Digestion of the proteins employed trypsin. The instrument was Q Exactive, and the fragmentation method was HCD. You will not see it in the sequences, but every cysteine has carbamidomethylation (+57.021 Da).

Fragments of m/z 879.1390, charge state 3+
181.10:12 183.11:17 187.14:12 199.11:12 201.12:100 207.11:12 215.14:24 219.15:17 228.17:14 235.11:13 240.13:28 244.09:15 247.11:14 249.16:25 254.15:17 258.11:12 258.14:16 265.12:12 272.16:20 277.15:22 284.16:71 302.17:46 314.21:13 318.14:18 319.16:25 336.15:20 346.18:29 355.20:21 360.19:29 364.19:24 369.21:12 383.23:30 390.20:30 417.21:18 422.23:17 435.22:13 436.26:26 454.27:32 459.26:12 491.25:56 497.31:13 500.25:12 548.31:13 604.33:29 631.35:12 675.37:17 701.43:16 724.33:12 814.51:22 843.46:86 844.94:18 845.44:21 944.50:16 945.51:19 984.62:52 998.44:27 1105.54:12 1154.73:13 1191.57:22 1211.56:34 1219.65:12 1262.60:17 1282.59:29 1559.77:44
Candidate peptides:
#1 TVTVAYTLVKPTVASCTPAAITAGDK [0.99]
Monoisotopic mass: 2634.3939 Da; Mass error: +0.5 ppm; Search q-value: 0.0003; Measured neutral mass: 2634.395 Da
Peak labels: {"181.10": "internal PT-H2O", "183.11": "b2-H2O", "187.14": "internal TL-CO", "199.11": "internal PT", "201.12": "b2", "207.11": "internal AY-CO", "215.14": "internal TL", "228.17": "internal VK", "235.11": "internal AY", "240.13": "internal PAA", "244.09": "internal AGD", "247.11": "internal YT-H2O", "254.15": "internal TVA-H2O", "258.14": "internal VAS", "265.12": "internal YT", "272.16": "internal TVA", "284.16": "b3-H2O", "302.17": "b3", "314.21": "internal TLV", "318.14": "internal AYT-H2O", "319.16": "y3", "336.15": "internal AYT", "369.21": "internal PTVA", "383.23": "b4-H2O", "390.20": "y4", "422.23": "y9++", "435.22": "internal TVAY", "454.27": "b5-H2O", "491.25": "y5", "604.33": "y6", "675.37": "y7", "843.46": "y9", "944.50": "y10", "945.51": "b18++", "1191.57": "y12", "1262.60": "y13", "1559.77": "y16"}